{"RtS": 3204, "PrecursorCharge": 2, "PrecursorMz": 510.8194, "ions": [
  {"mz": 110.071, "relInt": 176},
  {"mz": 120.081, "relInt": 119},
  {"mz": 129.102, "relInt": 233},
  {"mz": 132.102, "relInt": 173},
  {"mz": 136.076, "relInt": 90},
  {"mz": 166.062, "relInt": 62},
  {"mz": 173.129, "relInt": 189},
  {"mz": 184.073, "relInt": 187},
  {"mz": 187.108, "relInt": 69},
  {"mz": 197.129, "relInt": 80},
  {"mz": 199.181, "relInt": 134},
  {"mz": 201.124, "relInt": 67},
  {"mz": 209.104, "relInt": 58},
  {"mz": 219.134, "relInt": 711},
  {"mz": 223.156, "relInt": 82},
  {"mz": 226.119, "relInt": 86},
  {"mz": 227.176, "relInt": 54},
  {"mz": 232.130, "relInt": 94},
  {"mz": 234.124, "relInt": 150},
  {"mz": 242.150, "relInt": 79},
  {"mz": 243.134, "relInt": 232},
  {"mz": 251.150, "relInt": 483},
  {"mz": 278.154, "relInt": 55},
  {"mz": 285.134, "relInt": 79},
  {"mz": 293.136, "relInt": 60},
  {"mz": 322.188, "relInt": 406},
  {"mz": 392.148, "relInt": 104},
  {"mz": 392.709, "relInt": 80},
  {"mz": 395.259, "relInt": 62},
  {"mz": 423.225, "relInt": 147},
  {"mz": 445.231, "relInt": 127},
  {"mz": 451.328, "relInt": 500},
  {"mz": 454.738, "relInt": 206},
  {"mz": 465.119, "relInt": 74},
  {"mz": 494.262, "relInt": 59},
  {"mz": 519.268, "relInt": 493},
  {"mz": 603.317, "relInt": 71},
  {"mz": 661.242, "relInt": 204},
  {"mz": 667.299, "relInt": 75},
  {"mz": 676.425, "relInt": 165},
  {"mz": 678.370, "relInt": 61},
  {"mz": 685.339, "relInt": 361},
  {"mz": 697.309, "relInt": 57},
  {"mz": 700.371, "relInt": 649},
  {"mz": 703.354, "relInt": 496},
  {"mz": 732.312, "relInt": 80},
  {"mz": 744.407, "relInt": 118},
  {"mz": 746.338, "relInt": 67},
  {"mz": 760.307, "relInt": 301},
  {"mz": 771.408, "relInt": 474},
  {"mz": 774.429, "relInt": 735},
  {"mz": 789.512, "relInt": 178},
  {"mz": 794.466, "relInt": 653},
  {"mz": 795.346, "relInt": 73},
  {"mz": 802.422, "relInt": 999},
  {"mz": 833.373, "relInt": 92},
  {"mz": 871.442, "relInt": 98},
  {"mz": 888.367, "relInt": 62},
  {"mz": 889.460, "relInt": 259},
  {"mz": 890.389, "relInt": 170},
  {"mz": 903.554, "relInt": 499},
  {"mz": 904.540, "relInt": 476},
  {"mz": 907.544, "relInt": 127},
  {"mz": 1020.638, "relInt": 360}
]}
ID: ILHRGVLNV
Certainty: likely
Alternative assignments: LLVHRGIVN (long shot)
Different peptides fit this precursor.
Measured neutral mass: 1019.624 Da
Ion assignments (top candidate): 110.071 = imm H, 199.181 = a2, 227.176 = b2, 232.130 = y2, 395.259 = b7²⁺, 676.425 = b6, 789.512 = b7, 794.466 = y7, 903.554 = b8, 907.544 = y8, 1020.638 = precursor
Probably co-isolated: LHAPPLDKM/2 at m/z 511.28, with 251.150 = b2, 278.154 = y2, 322.188 = b3, 603.317 = y5, 700.371 = y6, 744.407 = b7, 771.408 = y7

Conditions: This one is from Homo sapiens. Recorded for this sample: material: primary tumor tissue (colon); clinical group: colorectal adenocarcinoma; extract: HLA class I peptides (W6/32 immunoprecipitation). Proteolytic digestion was not part of the sample preparation. What were the spectra measured on? Orbitrap Ascend.